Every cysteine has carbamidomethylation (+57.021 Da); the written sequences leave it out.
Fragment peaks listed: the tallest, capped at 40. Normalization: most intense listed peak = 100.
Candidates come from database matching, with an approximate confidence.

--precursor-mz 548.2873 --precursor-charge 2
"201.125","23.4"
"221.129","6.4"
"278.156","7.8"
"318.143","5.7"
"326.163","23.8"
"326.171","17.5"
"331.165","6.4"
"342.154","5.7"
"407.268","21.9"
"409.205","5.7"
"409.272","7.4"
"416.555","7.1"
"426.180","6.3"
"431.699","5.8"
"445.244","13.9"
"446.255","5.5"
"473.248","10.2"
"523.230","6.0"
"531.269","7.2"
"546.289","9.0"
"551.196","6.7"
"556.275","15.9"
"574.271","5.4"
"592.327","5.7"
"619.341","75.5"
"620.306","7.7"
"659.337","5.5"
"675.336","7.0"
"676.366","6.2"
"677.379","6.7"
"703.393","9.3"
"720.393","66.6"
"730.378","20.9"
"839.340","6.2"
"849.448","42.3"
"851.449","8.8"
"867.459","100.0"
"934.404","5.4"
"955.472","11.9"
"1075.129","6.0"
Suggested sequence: DLFTPDLFK, confident
Elemental formula: C53H78N10O15 | Monoisotopic mass: 1094.5648 Da | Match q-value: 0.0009 | Species: Caulobacter vibrioides | Measured neutral mass: 1094.560 Da | Stretches of unproven order: D1-L2, P5-D6, L7-K9
Fragment matches:
- y7+, 867.459
- y5+, 619.341
- y6+, 720.393
- y7-H2O+, 849.448
- a2+, 201.125
- y3+, 407.268
- PDL internal, 326.171
- b5-H2O+, 556.275

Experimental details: Source organism: Caulobacter vibrioides NA1000. Sample conditions: strain: NA1000; material: whole cells. Peptides were generated by digestion with trypsin. Data were collected on timsTOF Pro.